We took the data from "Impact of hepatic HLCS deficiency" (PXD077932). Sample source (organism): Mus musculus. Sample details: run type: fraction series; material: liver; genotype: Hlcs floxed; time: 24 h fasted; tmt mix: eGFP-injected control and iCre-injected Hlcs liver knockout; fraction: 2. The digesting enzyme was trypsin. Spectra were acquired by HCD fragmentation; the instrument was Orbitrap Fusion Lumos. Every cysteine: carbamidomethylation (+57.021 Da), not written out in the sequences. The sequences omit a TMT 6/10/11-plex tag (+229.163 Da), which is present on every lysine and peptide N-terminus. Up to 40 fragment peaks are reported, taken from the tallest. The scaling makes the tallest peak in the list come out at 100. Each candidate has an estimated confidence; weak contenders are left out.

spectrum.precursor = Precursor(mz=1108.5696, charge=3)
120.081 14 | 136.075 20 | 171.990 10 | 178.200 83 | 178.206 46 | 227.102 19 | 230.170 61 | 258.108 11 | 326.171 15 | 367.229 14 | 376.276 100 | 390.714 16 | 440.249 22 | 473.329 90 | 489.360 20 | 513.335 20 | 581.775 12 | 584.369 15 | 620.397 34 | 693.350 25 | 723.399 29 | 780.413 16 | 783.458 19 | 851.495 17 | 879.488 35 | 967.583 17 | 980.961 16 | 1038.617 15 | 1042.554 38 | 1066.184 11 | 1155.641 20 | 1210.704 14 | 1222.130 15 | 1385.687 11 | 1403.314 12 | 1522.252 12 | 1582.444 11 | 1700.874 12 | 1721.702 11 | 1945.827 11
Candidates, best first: {"HLGADGVYLDDLTDMDPEVAALYFPK": 0.99}
Precursor error: +1.0 ppm | Matched intensity: 67% | Bonds covered: 14 of 25 | Protein: Phosphatidate phosphatase LPIN1 (Lpin1, Q91ZP3) | Protein positions: 425-450 | Protein's organism: Mus musculus | Neutral mass: 3322.687 Da | Order not fixed by the main ion series: L2-D5, L12-D16, P17-V19, A21-L22
Peak annotations: F immonium 120.081; Y immonium 136.075; int(PE) 227.102; whole tag 230.170; int(PEV) 326.171; b1 367.229; y1 376.276; b6²⁺ 390.714; b7²⁺ 440.249; y2 473.329; y3 620.397; b11²⁺ 693.350; b5 723.399; b6 780.413; y4 783.458; a7 851.495; b7 879.488; y6 967.583; b16²⁺ 980.961; y7 1038.617; b8 1042.554; b9 1155.641; b11 1385.687